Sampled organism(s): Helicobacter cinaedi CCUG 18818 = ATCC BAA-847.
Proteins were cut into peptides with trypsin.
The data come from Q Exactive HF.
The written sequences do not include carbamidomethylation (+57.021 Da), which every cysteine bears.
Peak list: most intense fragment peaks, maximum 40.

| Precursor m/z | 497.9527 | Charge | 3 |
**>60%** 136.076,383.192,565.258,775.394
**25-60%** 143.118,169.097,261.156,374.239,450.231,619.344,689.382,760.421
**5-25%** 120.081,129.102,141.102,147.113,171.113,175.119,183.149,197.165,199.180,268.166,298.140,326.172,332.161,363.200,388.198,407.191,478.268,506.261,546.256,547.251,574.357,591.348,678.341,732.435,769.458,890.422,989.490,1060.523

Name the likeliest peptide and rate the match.
KYDVIIADSILNK (high, 99%)

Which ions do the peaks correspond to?
y1-H2O (129.102) | imm(Y) (136.076) | y1 (147.113) | y2 (261.156) | y3 (374.239) | b3 (407.191) | a4 (478.268) | b4 (506.261) | y5 (574.357) | a5 (591.348) | b5 (619.344) | y6 (689.382) | b6 (732.435) | y7 (760.421)

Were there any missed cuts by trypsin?
The number of missed sites is 1: after K1.